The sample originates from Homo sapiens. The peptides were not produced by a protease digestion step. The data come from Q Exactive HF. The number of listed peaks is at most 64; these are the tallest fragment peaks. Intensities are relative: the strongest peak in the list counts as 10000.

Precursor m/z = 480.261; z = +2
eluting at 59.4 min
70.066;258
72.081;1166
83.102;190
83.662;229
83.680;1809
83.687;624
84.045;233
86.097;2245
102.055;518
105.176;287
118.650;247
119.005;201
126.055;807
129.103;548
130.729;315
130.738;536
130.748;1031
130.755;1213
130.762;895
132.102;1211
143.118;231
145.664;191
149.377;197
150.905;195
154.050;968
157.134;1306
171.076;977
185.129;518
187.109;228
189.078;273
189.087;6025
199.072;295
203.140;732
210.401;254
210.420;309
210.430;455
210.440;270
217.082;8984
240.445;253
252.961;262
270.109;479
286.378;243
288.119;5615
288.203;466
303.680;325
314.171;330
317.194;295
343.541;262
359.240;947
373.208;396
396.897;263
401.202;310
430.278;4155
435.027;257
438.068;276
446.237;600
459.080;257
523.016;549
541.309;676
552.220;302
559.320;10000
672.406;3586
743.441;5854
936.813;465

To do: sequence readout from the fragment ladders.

With a charge of 2+, the precursor at m/z 480.261 amounts to 958.507 Da as a neutral molecule.

The y ladder begins at 19.018 (water plus a proton) and is read from the C-terminus:
y1 132.102: +113.084 = L/I
y2 288.203: +156.101 = R
y3 359.240: +71.037 = A
y4 430.278: +71.038 = A
y5 559.320: +129.042 = E
y6 672.406: +113.086 = L/I
y7 743.441: +71.035 = A
Subtracting the last y ion from MH+: 216.07 = a mass that would fit C + L/I, or D + T, or E + S

We read the b series from the N-terminus, starting from a proton (1.007):
b2 217.082: +216.075 = a mass that would fit C + L/I, or D + T, or E + S
b3 288.119: +71.037 = A
b4 401.202: +113.083 = L/I

Partial sequence: <gap 216.075>ALEAARL. Each L may be isoleucine.

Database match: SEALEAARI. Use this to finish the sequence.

The gap of 216.075 is SE, calculated 216.075.
Total: 958.508 Da calculated, 958.507 Da from the precursor.

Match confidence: 99%
Explained peaks: 84.045: immonium E-H2O, 86.097: immonium L/I, 102.055: immonium E, 132.102: y1, 157.134: int AL-CO, 185.129: int AL, 189.087: a2, 199.072: b2-H2O, 217.082: b2, 270.109: b3-H2O, 288.119: b3, 288.203: y2, 314.171: int EAL, 359.240: y3, 373.208: a4, 401.202: b4, 430.278: y4, 541.309: y5-H2O, 559.320: y5, 672.406: y6, 743.441: y7